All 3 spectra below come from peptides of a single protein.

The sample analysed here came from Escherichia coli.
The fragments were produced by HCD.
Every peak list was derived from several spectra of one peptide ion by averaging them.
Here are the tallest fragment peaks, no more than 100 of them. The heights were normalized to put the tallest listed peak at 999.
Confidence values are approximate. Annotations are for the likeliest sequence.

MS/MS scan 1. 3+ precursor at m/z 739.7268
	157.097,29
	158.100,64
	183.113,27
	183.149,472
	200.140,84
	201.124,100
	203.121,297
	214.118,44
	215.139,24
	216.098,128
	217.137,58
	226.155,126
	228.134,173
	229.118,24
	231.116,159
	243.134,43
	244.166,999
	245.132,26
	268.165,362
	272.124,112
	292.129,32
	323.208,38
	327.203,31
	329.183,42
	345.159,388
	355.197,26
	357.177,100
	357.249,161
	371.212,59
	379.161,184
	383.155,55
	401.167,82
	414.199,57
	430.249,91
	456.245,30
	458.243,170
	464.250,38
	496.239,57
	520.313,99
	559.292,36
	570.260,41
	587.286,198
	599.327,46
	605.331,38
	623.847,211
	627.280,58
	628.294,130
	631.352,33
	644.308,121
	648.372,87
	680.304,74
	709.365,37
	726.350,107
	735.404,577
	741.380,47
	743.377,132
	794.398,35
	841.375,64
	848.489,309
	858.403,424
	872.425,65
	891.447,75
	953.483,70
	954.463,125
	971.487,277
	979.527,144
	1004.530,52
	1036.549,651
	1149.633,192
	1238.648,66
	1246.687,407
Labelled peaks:
244.166,y2
357.249,y3
520.313,y4
648.372,y5
735.404,y6
848.489,y7
979.527,y8
1036.549,y9
1149.633,y10
1246.687,y11
623.847,y11++
231.116,b2
345.159,b3
458.243,b4
587.286,b5
644.308,b6
743.377,b7
858.403,b8
971.487,b9
1238.648,b12
226.155,y2-H2O
570.260,b5-NH3
627.280,b6-NH3
726.350,b7-NH3
841.375,b8-NH3
953.483,b9-H2O
954.463,b9-NH3
203.121,a2
430.249,a4
559.292,a5
157.097,int GV
183.113,int IS-H2O
200.140,int NL-CO
201.124,int IS
214.118,int VN
215.139,int LE-CO
216.098,int SQ
217.137,int MI-CO
228.134,int NL
229.118,int DI
243.134,int LE
245.132,int MI
268.165,int PLG
272.124,int GVD
292.129,int QY
327.203,int VNL
329.183,int ISQ
357.177,int NLE
379.161,int SQY
401.167,int EGVD
414.199,int NLEG
456.245,int VNLE
599.327,int PLGMIS
Sequences that fit:
1. MVNLEGVDIPLGMISQYLPK [high]

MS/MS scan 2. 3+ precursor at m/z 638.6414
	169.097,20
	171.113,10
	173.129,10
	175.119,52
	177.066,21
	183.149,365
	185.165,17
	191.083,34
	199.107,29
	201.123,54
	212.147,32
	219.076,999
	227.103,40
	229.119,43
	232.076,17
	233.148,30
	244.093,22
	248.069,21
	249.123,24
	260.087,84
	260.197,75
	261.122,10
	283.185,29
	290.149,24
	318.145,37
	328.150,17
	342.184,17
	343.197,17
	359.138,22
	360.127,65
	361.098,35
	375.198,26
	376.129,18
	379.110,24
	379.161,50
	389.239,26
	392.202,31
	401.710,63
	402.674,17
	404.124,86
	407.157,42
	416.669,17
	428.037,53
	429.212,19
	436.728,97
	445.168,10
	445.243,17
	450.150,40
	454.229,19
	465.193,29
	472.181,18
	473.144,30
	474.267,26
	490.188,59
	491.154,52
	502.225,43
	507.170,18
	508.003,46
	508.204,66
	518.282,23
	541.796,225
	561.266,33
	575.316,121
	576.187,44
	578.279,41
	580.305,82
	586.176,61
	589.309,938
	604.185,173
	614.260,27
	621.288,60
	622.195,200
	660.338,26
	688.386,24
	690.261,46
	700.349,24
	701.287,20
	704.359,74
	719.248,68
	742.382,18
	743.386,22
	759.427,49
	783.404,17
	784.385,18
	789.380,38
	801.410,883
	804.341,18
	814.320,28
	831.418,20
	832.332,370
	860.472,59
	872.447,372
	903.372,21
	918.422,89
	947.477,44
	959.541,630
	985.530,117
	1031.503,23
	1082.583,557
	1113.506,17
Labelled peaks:
175.119,y1
375.198,y3
474.267,y4
575.316,y5
704.359,y6
801.410,y7
872.447,y8
436.728,y8++
985.530,y9
1082.583,y10
541.796,y10++
219.076,b2
379.110,b3
450.150,b4
507.170,b5
622.195,b6
719.248,b7
832.332,b8
1113.506,b11
783.404,y7-H2O
784.385,y7-NH3
392.202,y7-H2O++
361.098,b3-H2O
604.185,b6-H2O
814.320,b8-H2O
191.083,a2
804.341,a8
169.097,int AP
171.113,int VA
173.129,int TV-CO
199.107,int PE-CO
201.123,int TV
227.103,int PE
232.076,int C(+57.02)A
244.093,int AGD
248.069,int SC(+57.02)
328.150,int PET
376.129,int SC(+57.02)AG
404.124,int C(+57.02)AGD
Sequences that fit:
1. MSC(+57.02)AGDPIPLAPETVAER [high]

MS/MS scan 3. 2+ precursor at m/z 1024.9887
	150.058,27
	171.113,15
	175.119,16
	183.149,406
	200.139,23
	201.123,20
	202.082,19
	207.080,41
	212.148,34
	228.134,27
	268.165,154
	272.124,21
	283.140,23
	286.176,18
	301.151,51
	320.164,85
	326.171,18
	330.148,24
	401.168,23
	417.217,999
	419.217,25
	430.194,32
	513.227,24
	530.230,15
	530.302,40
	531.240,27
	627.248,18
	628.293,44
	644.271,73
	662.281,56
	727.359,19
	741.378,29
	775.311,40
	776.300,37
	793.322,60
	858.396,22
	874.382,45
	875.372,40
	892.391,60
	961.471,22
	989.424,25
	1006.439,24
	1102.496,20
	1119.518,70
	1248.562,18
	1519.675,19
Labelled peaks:
150.058,y1
207.080,y2
320.164,y3
417.217,y4
530.302,y5
202.082,b2
301.151,b3
430.194,b4
531.240,b5
662.281,b6
793.322,b7
892.391,b8
1006.439,b9
1119.518,b10
1248.562,b11
1519.675,b14
283.140,b3-H2O
513.227,b5-H2O
644.271,b6-H2O
775.311,b7-H2O
776.300,b7-NH3
874.382,b8-H2O
875.372,b8-NH3
1102.496,b10-NH3
171.113,int LG
200.139,int NL-CO
228.134,int NL
268.165,int PLG
272.124,int GVD
326.171,int DIP
401.168,int EGVD
Sequences that fit:
1. NSVETMMVNLEGVDIPLGM [high]

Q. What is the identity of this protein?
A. D-tagatose-1,6-bisphosphate aldolase subunit GatZ (gatZ, P0C8J8).

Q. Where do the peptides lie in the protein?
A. MSCAGDPIPLAPETVAER (127-144), NSVETMMVNLEGVDIPLGM (360-378), MVNLEGVDIPLGMISQYLPK (366-385).

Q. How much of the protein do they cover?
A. They cover 10% of the protein, 44 of its 420 residues.